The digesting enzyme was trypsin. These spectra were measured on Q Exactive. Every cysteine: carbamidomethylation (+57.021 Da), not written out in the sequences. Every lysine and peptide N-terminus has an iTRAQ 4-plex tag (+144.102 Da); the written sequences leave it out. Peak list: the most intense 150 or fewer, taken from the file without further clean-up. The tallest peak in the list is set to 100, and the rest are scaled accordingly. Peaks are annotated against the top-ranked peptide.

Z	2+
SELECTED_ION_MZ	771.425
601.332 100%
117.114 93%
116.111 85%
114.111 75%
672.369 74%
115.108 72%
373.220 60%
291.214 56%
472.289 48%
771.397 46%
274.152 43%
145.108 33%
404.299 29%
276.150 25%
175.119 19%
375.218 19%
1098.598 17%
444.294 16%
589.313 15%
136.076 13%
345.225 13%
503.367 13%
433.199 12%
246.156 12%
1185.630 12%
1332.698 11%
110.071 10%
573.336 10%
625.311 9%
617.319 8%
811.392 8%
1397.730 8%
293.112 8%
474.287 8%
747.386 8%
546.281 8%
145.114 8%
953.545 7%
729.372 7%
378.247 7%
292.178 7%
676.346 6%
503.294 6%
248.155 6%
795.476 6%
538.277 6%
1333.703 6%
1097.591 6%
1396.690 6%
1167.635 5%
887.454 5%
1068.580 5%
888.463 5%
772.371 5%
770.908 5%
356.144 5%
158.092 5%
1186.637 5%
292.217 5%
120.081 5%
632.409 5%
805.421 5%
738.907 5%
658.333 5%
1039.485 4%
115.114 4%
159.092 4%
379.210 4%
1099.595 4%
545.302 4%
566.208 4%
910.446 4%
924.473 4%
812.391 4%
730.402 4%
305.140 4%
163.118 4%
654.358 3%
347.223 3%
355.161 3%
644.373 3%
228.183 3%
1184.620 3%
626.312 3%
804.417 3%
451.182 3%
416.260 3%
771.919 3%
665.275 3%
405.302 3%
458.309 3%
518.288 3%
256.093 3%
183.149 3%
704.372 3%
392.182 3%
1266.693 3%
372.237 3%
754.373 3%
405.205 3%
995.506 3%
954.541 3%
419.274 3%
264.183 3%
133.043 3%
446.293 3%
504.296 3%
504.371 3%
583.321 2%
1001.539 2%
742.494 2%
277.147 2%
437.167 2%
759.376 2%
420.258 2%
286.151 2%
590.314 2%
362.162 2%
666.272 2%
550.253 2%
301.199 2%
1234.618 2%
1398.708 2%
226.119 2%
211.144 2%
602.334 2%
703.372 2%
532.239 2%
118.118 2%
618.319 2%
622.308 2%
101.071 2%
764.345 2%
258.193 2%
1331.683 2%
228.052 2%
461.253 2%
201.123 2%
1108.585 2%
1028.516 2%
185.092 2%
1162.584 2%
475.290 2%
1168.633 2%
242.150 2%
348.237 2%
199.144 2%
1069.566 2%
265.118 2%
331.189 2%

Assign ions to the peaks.
  291.214 y(1)+ +K
  404.299 y(2)+ +I
  503.367 y(3)+ +V
  632.409 y(4)+ +E
  795.476 y(5)+ +Y
  953.545 y(7)+ +SA
  1167.635 y(9)+ +VD
  276.150 b(1)+ +M
  375.218 b(2)+ +V
  474.287 b(3)+ +V
  589.313 b(4)+ +D
  676.346 b(5)+ +S
  747.386 b(6)+ +A
  910.446 b(7)+ +Y
  1039.485 b(8)+ +E
  658.333 b(5)-H2O+
  729.372 b(6)-H2O+
  248.155 a(1)+
  347.223 a(2)+
  446.293 a(3)+
  392.182 int. YEV
  437.167 int. DSAY
  451.182 int. SAYE
  136.076 immonium Y
  145.108 tag ion
  114.111 tag reporter
  115.108 tag reporter
  115.114 tag reporter
  116.111 tag reporter
  117.114 tag reporter
  118.118 tag reporter iso1
  292.217 y(1)+ iso1
  405.302 y(2)+ iso1
  475.290 b(3)+ iso1
  504.371 y(3)+ iso1
  590.314 b(4)+ iso1
  954.541 y(7)+ iso1
  1168.633 y(9)+ iso1

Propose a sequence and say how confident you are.
MVVDSAYEVIK - 99%

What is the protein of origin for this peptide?
L-lactate dehydrogenase B chain (Ldhb, P16125), residues 234 to 244.

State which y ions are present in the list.
y1, y2, y3, y4, y5, y7 and y9.

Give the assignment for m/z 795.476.
That's y(5)+ at m/z 795.476, in other words the last 5 residues (YEVIK), charge 1+.